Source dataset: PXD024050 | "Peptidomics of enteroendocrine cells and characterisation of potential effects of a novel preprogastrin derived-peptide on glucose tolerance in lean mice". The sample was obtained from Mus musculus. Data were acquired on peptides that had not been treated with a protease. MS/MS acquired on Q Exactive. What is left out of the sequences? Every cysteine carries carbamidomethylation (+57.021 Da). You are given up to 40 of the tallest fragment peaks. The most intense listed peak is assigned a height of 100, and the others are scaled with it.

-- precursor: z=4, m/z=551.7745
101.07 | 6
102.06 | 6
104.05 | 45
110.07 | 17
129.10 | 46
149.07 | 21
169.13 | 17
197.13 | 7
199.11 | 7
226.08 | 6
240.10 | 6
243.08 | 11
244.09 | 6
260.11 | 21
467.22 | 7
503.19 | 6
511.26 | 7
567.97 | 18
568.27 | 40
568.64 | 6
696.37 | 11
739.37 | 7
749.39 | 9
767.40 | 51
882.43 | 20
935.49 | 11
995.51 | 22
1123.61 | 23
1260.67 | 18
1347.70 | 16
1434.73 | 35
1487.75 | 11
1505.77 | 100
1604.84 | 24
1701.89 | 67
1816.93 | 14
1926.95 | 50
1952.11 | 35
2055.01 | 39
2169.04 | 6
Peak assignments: y13+ (1505.77), y15+ (1701.89), y6+ (767.40), y17-H2O+ (1926.95), immonium M (104.05), y4+ (568.27), y18-H2O+ (2055.01), y12+ (1434.73), y14+ (1604.84), y9+ (1123.61), y8+ (995.51), b2+ (260.11), y7+ (882.43), y10+ (1260.67), y15+++ (567.97), internal PV-CO (169.13), immonium H (110.07), y11+ (1347.70), y13-H2O+ (1487.75), y5+ (696.37), b2-NH3+ (243.08), y6-H2O+ (749.39), y3+ (467.22), internal PV (197.13), internal QD (244.09), immonium E (102.06), b4+ (503.19)
Interpretation: MQQDPVASSHKIDAKTYRE (confident, 99%)
Elemental formula: C93H150N28O32S
Error: -0.1 ppm
Share of listed intensity explained: 80%
Backbone bonds with an ion: 14 of 18
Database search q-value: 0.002
Protein's organism: Mus musculus
Stretches of unproven order: M1-Q2, Q3-D4, Y17-E19